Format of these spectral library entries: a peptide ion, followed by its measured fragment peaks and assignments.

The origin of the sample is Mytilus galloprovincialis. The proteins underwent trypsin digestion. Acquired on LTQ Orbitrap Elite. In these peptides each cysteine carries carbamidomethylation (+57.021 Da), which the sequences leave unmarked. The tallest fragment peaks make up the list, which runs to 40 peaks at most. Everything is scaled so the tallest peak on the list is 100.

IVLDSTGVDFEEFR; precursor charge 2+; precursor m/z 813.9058
120.081 26 Imm-F
129.102 20
175.119 36 y1
185.165 100 a2
201.124 13
203.778 13
208.017 13
213.161 39 b2
293.136 12
305.162 23 y2-NH3
322.187 38 y2
344.816 12
392.145 14 int DFE
460.899 13
480.261 12
523.406 15
540.958 12
647.096 15
727.343 41 y5
738.414 17
779.491 14
817.338 14
842.371 29 y6
893.445 14
899.795 15
998.454 15 y8
1010.029 15
1037.912 19
1089.458 18
1129.030 18
1186.531 21 y10
1195.926 14
1235.365 15
1335.104 15
1350.790 16
1359.930 14
1414.650 18 y12
1422.345 15
1426.660 16
1549.077 17
How sure: 99%

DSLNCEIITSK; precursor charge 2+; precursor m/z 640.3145
102.055 12 Imm-E
129.102 30 y1-H2O
130.050 24
130.086 20 y1-NH3
132.077 13
133.043 15 Imm-C(cam)
147.113 46 y1
157.061 13
173.128 30
175.071 66 a2
183.113 17
184.072 12
185.055 17 b2-H2O
197.128 11
199.071 11
199.180 12
203.066 39 b2
216.134 19 y2-H2O
228.134 23 int LN
230.170 11
234.145 78 y2
243.134 14 int EI
253.254 12
259.274 11
262.085 26 int CE-CO
270.145 16
275.081 70 int NC
290.080 78 int CE
296.088 19
298.140 24 b3-H2O
313.114 24
335.193 100 y3
387.097 24
403.164 38 int CEI
404.123 85 int NCE
429.270 26
448.276 34 y4
517.207 23 int LNCE
561.360 12 y5
690.403 13 y6
How sure: 99%